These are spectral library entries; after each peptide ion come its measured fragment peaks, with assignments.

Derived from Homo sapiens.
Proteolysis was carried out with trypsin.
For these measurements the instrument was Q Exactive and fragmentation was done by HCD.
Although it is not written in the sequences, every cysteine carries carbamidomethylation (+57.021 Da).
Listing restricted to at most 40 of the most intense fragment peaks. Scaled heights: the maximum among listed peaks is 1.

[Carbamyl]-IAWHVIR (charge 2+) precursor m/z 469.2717
110.0715 0.550 <imm. H>
120.0809 0.055
129.1023 0.673 <a(1)>
132.0809 0.063
155.0811 0.062
155.0927 0.136
157.0972 0.373 <b(1)>
157.1333 0.106
159.0916 0.832 <imm. W>
171.1128 0.087
175.1189 0.332 <y(1)>
185.1282 0.070
187.0865 0.060
199.1075 0.044
209.1396 0.067 <int. HV-CO>
228.1343 0.081 <b(2)>
230.1286 0.077 <int. AW-CO>
237.1344 0.109 <int. HV>
258.1235 0.057 <int. AW>
262.6686 0.590 <y(4)²⁺>
288.2026 0.162 <y(2)>
324.1449 0.117 <int. WH>
347.1950 0.312 <y(5)-NH3²⁺>
355.7083 0.285 <y(5)²⁺>
387.2713 0.436 <y(3)>
391.2267 0.225 <y(6)²⁺>
395.1829 0.104 <int. AWH>
418.2548 0.066
423.2143 0.067 <int. WHV>
447.7690 0.104
451.3280 0.039
494.2498 0.061 <int. AWHV>
507.3046 0.080 <y(4)-NH3>
524.3303 1.000 <y(4)>
568.3383 0.060
607.3341 0.042
710.4087 0.604 <y(5)>
738.4489 0.044
764.4258 0.044 <y(6)-NH3>
781.4464 0.630 <y(6)>
Match confidence: 0.90